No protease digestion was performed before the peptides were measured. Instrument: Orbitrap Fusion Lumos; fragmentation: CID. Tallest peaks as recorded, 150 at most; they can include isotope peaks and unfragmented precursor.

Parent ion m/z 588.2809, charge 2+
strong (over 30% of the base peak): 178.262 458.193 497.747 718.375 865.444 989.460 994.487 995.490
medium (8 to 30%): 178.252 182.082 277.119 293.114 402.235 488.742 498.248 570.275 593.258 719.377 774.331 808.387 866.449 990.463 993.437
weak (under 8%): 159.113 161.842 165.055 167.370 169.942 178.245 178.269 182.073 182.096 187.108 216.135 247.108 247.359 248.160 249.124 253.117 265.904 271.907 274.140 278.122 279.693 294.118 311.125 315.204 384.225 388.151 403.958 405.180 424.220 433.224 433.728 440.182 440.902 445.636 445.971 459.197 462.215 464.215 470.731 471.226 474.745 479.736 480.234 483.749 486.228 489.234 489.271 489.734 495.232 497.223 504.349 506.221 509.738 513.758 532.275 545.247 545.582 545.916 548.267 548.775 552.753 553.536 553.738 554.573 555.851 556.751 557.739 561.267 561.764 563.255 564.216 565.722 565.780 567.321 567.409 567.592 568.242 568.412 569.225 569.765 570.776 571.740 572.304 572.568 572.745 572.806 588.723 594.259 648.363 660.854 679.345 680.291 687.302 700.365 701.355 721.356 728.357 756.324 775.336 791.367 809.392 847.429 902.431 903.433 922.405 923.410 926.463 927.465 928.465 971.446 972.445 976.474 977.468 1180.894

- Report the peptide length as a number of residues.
  The peptide has 10 residues.

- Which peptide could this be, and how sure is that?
  SVSKSTQFEY
Estimated confidence: 0.99
Next best: none found

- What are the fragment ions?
  994.487: b9
718.375: b7
989.460: y8
458.193: y3
497.747: b9^2
865.444: b8
995.490: b9+i
990.463: y8+i
277.119: int FE
293.114: y2-H2O
719.377: b7+i
182.082: y1
488.742: b9-H2O^2
866.449: b8+i
402.235: b4
498.248: b9^2+i
774.331: y6
489.234: b9-NH3^2
216.135: int SK
187.108: b2
311.125: y2
459.197: y3+i
971.446: y8-H2O
687.302: y5
249.124: int FE-CO
568.242: y4-H2O
495.232: y8^2
902.431: y7
976.474: b9-H2O
847.429: b8-H2O
972.445: y8-H2O+i
700.365: b7-H2O
489.271: b5
572.304: b6-H2O
440.182: y3-H2O
159.113: a2
775.336: y6+i
486.228: y8-H2O^2
274.140: b3
278.122: int FE+i
756.324: y6-H2O
433.224: b8^2
384.225: b4-H2O
464.215: int STQF
903.433: y7+i
489.734: b9-NH3^2+i
701.355: b7-NH3
569.225: y4-NH3
294.118: y2-H2O+i
424.220: b8-H2O^2
433.728: b8^2+i
405.180: int QFE
315.204: int VSK

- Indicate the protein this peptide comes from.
  Mitochondrial fission 1 protein (FIS1, Q9Y3D6), residues 29 to 38.

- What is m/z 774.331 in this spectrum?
  The peak at m/z 774.331 is y6: the last 6 residues (STQFEY), charge 1+.

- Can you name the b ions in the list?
  b2, b3, b4, b5, b7, b8 and b9.

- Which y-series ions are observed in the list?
  y1, y2, y3, y5, y6, y7 and y8.